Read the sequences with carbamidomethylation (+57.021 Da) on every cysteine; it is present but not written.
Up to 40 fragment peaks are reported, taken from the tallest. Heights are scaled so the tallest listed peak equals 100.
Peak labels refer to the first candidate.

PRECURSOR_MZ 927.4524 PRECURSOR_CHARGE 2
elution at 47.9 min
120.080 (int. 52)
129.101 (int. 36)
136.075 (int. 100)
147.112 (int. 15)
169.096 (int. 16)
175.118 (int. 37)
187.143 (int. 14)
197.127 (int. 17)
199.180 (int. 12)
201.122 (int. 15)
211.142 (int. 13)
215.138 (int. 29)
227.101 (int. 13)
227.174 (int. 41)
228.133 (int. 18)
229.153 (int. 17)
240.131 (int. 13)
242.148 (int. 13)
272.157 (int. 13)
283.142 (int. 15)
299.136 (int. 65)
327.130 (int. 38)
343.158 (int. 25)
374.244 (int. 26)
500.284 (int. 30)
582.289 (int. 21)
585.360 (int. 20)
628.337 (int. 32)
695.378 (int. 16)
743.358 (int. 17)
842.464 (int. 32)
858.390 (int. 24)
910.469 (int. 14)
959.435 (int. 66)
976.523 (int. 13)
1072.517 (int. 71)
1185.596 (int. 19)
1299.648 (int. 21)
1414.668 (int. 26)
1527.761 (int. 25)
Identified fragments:
136.075 immonium Y
175.118 y1+
187.143 LT-CO internal
197.127 LT-H2O internal
199.180 LL-CO internal
211.142 PL internal
215.138 LT internal
227.174 LL internal
228.133 NL internal
299.136 a2+
327.130 b2+
343.158 LDN internal
500.284 y4+
628.337 y5+
743.358 y6+
858.390 y7+
959.435 y8+
1072.517 y9+
1185.596 y10+
1299.648 y11+
1414.668 y12+
1527.761 y13+
Matches:
* YYLDNLLTDDQPLDR (prob. 99%)
Modified residues: none
Error: +3.2 ppm
Matched intensity: 67%
Precursor neutral mass: 1852.890 Da

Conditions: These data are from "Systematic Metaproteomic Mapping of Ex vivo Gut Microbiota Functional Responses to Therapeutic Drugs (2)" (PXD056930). Conditions of this sample: organism: human gut metagenome; material: feces (ex vivo cultured gut microbiota). Digestion of the proteins employed trypsin. The fragmentation method was HCD, and the measurements were made on Orbitrap Exploris 480.